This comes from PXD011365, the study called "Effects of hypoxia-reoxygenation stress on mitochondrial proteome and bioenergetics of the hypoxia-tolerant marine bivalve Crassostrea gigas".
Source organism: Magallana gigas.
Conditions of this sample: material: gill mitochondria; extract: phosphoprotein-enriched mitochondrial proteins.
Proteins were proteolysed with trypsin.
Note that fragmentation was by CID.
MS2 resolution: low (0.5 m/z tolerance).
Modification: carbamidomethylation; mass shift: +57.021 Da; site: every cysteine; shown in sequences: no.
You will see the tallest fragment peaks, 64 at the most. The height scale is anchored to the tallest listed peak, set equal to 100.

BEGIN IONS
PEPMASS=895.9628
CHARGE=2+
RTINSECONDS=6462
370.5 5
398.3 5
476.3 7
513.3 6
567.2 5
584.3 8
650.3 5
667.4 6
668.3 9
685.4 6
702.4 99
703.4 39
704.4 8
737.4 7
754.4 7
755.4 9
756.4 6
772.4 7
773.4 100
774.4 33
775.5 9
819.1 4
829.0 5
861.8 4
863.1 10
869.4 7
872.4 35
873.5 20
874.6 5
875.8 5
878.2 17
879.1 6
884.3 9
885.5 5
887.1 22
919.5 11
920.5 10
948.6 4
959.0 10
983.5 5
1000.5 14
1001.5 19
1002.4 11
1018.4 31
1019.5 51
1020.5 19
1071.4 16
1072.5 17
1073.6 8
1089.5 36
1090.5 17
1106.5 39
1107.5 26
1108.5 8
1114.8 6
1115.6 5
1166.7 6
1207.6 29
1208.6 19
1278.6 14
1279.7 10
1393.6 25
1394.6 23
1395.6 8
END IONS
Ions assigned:
476.3 y4
702.4 y6 +PE
773.4 y7 +A
872.4 y8 +V
1019.5 y9 +F
1106.5 y10 +S
1207.6 y11 +T
1278.6 y12 +A
1393.6 y13 +D
398.3 b4
513.3 b5 +D
584.3 b6 +A
772.4 b8 +TS
919.5 b9 +F
1018.4 b10 +V
1089.5 b11 +A
567.2 b6-17
667.4 b7-18
668.3 b7-17
754.4 b8-18
1000.5 b10-18
1072.5 b11-17
755.4 y7-18 or b8-17
1001.5 b10-17 or y9-18
887.1 precursor-18^2
703.4 y6 isotope
774.4 y7 isotope
873.5 y8 isotope
1020.5 y9 isotope
1073.6 b11-17 isotope
1090.5 b11 isotope
1107.5 y10 isotope
1208.6 y11 isotope
1279.7 y12 isotope
1394.6 y13 isotope
Best match: LGNIDATSFVAPETLDK, probability 0.99
Modifications: none | Molecular formula: C79H127N19O28 | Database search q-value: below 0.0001 | Neutral mass: 1789.911 Da | Order not shown by the fragments: L1-I4, P12-E13, T14-K17